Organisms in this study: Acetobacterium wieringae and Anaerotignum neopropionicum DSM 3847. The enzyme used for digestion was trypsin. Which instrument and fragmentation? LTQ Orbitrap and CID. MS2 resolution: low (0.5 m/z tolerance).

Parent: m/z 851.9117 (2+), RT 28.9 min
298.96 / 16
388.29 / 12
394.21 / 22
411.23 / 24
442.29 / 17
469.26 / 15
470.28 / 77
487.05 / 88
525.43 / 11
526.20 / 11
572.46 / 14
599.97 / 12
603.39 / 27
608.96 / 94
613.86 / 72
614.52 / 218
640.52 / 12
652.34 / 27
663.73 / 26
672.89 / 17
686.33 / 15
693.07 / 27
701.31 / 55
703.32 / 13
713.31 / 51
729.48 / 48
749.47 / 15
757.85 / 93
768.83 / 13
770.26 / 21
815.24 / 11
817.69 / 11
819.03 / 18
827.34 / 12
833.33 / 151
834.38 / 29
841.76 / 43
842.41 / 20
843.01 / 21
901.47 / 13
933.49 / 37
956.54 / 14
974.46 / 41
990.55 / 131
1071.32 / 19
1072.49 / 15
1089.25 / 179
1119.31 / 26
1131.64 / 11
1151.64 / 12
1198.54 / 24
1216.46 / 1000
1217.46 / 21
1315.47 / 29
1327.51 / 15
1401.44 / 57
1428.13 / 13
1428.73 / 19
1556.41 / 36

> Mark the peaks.
1216.46 [y11]; 614.52 [y5]; 1089.25 [b11]; 990.55 [y9]; 608.96 [y11^2]; 757.85 [y14^2]; 487.05 [b5]; 470.28 [b5-NH3]; 1401.44 [y13]; 701.31 [y13^2]; 713.31 [b7]; 729.48 [y6]; 974.46 [b10]; 933.49 [y8]; 1556.41 [b15]; 1315.47 [b13]; 663.73 [y12-H2O^2]; 1119.31 [y10]; 1198.54 [y11-H2O]; 770.26 [b8]; 843.01 [p-H2O^2]; 1217.46 [y11+i]

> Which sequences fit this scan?
GMIGQPEGGFDPELQK
Conf.: 99%

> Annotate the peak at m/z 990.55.
Peak m/z 990.55 -> y9: the last 9 residues (GGFDPELQK), charge 1+.

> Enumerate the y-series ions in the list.
y5, y6, y8, y9, y10, y11, y13 and y14.